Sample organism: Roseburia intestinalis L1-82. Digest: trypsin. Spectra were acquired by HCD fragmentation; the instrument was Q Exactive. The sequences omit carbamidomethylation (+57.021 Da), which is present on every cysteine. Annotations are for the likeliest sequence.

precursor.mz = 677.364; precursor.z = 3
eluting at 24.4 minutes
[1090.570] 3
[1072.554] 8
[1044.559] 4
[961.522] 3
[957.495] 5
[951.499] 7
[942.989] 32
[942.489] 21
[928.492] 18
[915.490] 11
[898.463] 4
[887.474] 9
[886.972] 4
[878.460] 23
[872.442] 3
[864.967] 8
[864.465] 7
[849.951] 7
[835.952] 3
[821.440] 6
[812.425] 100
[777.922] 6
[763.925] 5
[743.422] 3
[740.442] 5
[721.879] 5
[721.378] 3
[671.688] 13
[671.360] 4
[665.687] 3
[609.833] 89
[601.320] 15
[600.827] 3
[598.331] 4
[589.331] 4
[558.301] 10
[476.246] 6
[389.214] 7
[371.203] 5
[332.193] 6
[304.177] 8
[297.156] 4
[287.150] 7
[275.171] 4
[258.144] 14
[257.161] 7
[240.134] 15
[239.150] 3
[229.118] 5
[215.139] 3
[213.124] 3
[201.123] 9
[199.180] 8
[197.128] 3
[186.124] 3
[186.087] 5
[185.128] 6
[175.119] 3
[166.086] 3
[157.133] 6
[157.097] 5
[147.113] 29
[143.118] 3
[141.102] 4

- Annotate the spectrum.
  y1	147.113
b2	157.097
int(GQ)	186.087
int(LS)	201.123
y2-H2O	257.161
y2-NH3	258.144
y2	275.171
int(FR)	304.177
y3	332.193
y4-H2O	371.203
y4	389.214
y5	476.246
b10 2+	558.301
y6	589.331
b6	598.331
y11-H2O 2+	600.827
y11-NH3 2+	601.320
y11 2+	609.833
parent-H2O 3+	671.360
parent-NH3 3+	671.688
b13 2+	721.378
b13 2+ isotope	721.879
b14 2+	777.922
b8	812.425
b15 2+	821.440
b16 2+	849.951
y16-NH3 2+	872.442
b17 2+	878.460
y9-NH3	898.463
y9	915.490
y17-H2O 2+	928.492
b18 2+	942.489
b18 2+ isotope	942.989
y18-NH3 2+	957.495

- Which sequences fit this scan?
  1. VGLGDRVDFRPTQLSGGQK	99%

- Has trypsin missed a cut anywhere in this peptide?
  1, C-terminal to R6.

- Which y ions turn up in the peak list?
  y1, y2, y3, y4, y5, y6, y9 and y11.

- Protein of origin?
  ABC transporter ATP-binding protein YknY (yknY_1, C7G6N2), residues 130 to 148.